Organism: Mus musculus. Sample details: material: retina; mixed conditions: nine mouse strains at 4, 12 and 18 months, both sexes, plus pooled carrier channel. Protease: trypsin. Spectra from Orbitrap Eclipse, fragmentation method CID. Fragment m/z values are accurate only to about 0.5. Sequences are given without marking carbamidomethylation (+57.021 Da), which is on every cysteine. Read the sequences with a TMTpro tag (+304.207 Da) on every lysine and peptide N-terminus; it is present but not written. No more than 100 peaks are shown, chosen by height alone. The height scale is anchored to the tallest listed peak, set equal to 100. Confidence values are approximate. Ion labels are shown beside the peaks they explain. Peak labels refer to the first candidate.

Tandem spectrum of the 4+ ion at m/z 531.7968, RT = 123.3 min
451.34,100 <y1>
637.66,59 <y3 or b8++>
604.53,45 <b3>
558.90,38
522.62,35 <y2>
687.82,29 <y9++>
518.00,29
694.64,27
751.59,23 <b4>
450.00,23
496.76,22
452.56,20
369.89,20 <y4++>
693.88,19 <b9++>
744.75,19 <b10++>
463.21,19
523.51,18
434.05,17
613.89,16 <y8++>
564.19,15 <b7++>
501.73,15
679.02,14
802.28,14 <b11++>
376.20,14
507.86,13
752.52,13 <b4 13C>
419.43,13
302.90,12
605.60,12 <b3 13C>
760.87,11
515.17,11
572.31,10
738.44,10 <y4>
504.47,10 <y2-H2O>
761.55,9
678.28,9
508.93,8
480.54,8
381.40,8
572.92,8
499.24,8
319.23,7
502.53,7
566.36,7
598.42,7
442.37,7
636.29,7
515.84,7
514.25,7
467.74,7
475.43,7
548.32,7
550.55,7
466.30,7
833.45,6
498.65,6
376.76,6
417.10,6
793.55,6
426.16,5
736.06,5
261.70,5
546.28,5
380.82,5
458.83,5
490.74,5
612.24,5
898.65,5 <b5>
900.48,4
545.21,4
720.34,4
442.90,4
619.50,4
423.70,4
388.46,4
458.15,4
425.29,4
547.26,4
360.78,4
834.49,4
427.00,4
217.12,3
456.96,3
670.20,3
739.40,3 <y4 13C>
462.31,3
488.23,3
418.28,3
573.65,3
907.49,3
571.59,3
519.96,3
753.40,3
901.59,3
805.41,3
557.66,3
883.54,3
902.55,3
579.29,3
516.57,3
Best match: EVAFFNNFLTDAK
How sure: 99%
Mods: only the fixed ones
Elemental formula: C87[13C]14H152N18[15N]4O27
Calculated monoisotopic mass: 2123.1548 Da
Share of listed intensity explained: 41%
Cleavages seen: 8 of 12
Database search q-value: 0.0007
Taxon: Mus musculus
Neutral mass: 2123.158 Da
Residues the ladder does not order: E1-A3, F8-L9